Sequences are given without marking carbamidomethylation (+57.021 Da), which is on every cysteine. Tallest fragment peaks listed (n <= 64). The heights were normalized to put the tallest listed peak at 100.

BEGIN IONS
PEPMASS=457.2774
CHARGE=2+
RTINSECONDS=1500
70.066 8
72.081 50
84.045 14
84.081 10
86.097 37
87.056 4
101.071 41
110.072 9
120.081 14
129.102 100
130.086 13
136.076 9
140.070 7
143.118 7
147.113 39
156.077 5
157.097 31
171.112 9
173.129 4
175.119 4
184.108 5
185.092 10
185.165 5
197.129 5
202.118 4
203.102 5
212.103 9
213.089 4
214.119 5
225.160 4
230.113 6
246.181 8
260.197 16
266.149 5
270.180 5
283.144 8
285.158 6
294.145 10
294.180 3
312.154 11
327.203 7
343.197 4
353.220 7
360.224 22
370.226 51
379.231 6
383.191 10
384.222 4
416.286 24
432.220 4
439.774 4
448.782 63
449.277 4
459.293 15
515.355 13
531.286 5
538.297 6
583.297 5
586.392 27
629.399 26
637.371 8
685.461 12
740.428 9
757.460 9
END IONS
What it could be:
1) GVQGLVNVK, probability 99%
PTMs: none
Formula: C40H72N12O12
Matched intensity: 54%
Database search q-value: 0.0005
Protein match: Uncharacterized protein (PSYICH_LOCUS5873, A0A9P0GCH4)
Location: 91-99
Neutral mass: 912.540 Da
Stretches of unproven order: G1-V2, G4-L5
Identified fragments: 72.081 (imm V); 84.045 (imm Q-NH3); 84.081 (imm K-NH3); 86.097 (imm L/I); 87.056 (imm N); 101.071 (imm Q); 129.102 (a2); 130.086 (y1-NH3); 143.118 (internal GL-CO); 147.113 (y1); 157.097 (b2); 171.112 (internal GL); 214.119 (internal VN); 246.181 (y2); 270.180 (internal GLV); 285.158 (b3); 327.203 (internal LVN); 343.197 (y3-NH3); 360.224 (y3); 379.231 (y7^2); 384.222 (internal GLVN); 459.293 (y4); 629.399 (y6); 740.428 (y7-NH3); 757.460 (y7)

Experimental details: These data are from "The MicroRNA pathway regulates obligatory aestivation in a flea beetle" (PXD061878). Origin (species): Psylliodes chrysocephalus. The sample: material: whole body, adult females (pool of 4). The proteins were cleaved with trypsin. These are HCD spectra acquired on Q Exactive.